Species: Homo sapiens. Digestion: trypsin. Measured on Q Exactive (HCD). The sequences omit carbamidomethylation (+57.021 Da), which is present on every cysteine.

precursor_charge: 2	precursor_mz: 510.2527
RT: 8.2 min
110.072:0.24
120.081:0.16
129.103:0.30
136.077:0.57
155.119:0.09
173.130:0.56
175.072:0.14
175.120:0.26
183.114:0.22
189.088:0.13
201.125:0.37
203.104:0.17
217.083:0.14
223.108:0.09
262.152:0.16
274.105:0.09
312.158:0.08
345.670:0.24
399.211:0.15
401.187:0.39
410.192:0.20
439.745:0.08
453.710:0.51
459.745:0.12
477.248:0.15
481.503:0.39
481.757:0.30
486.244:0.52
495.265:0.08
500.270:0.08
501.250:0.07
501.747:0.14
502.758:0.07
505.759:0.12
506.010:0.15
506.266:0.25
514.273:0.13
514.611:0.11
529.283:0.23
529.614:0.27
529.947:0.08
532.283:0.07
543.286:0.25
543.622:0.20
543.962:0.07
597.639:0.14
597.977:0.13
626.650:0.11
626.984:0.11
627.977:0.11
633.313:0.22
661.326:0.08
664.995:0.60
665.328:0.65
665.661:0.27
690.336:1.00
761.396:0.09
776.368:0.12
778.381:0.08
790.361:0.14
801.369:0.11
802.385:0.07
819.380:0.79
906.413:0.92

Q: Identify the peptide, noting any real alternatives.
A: LSEGFSHSR, 0.99

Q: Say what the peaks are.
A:
y6	690.34
y8	906.41
y7	819.38
a2	173.13
y4	486.24
y8²⁺	453.71
y7-H2O²⁺	401.19
b2	201.13
y1	175.12
y6²⁺	345.67
H immonium	110.07
b2-H2O	183.11
y5	633.31
y7²⁺	410.19
F immonium	120.08
y2	262.15
y3	399.21
int(SE)	217.08
int(SE-CO)	189.09
y7-H2O	801.37
int(SEG)	274.11
b3-H2O	312.16
precursor-H2O²⁺	501.25

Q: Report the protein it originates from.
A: Sequestosome-1 (SQSTM1, Q13501), residues 175 to 183.

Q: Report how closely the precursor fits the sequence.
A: A theoretical m/z of 510.2489 puts the error at +7.5 ppm.